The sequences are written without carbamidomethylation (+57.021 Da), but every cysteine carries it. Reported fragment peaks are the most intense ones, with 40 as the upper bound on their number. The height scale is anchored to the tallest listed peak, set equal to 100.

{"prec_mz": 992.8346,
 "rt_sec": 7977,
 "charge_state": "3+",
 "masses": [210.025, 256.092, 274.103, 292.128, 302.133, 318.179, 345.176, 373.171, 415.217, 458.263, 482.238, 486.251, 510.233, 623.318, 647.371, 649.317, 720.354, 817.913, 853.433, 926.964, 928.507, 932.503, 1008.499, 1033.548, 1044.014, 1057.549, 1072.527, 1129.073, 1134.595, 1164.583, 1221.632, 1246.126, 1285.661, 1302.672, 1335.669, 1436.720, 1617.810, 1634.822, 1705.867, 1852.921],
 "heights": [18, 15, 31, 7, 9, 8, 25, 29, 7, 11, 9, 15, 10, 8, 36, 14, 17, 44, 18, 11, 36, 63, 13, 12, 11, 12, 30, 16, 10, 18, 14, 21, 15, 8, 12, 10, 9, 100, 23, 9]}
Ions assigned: 647.371 -> y6, 932.503 -> y9, 1033.548 -> y10, 1134.595 -> y11, 1221.632 -> y12, 1335.669 -> y13, 1436.720 -> y14, 1634.822 -> y16, 817.913 -> y16 2+, 1705.867 -> y17, 853.433 -> y17 2+, 1852.921 -> y18, 926.964 -> y18 2+, 1008.499 -> y19 2+, 1044.014 -> y20 2+, 1072.527 -> y21 2+, 1129.073 -> y22 2+, 1164.583 -> y23 2+, 1246.126 -> y24 2+, 1302.672 -> y25 2+, 274.103 -> b3, 373.171 -> b4, 486.251 -> b5, 649.317 -> b6, 720.354 -> b7, 256.092 -> b3-H2O, 345.176 -> a4, 458.263 -> a5, 292.128 -> internal GAY, 302.133 -> internal SDV, 415.217 -> internal SDVL
Likeliest peptide: ASDVLYALGAYFAPTTNSTTPSTPSTSKK - high
Modified residues: none
Error: +1.9 ppm
Share of listed intensity explained: 84%
Cleavages seen: 18 of 28

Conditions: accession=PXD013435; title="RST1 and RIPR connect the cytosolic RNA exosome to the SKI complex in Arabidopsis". This sample is of Arabidopsis thaliana origin. Recorded for this sample: strain: Col-0; material: flower buds. Digestion: trypsin. The measurements were made on Q Exactive.